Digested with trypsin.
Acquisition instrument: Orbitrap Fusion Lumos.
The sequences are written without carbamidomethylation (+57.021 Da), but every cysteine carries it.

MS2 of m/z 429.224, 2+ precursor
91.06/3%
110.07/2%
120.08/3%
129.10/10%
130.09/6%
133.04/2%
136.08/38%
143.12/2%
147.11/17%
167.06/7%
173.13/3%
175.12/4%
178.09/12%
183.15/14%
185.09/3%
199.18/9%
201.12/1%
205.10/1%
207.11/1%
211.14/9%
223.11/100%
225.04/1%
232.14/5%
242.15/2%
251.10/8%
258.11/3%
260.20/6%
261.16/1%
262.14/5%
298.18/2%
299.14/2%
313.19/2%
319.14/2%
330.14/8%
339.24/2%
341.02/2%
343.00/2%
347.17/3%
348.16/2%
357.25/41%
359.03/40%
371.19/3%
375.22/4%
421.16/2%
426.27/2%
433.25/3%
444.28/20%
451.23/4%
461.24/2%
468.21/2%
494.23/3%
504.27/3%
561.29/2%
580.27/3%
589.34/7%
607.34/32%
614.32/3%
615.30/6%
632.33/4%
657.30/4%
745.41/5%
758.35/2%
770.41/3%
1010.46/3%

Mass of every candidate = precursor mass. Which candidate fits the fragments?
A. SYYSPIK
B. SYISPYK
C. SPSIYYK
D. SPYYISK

The peptide is SYYSPIK (A). Counting the matched b and y ions gives 7 for A, 4 for B, 3 for C and 4 for D.

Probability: 99%
Ion assignments: 147.11 is y1+, 260.20 is y2+, 357.25 is y3+, 444.28 is y4+, 607.34 is y5+, 770.41 is y6+, 251.10 is b2+, 129.10 is y1-H2O+, 130.09 is y1-NH3+, 339.24 is y3-H2O+, 426.27 is y4-H2O+, 589.34 is y5-H2O+, 223.11 is a2+, 183.15 is int. PI-CO, 185.09 is int. SP, 211.14 is int. PI, 298.18 is int. SPI, 330.14 is int. YSP-H2O, 348.16 is int. YSP, 461.24 is int. YSPI, 136.08 is Y immonium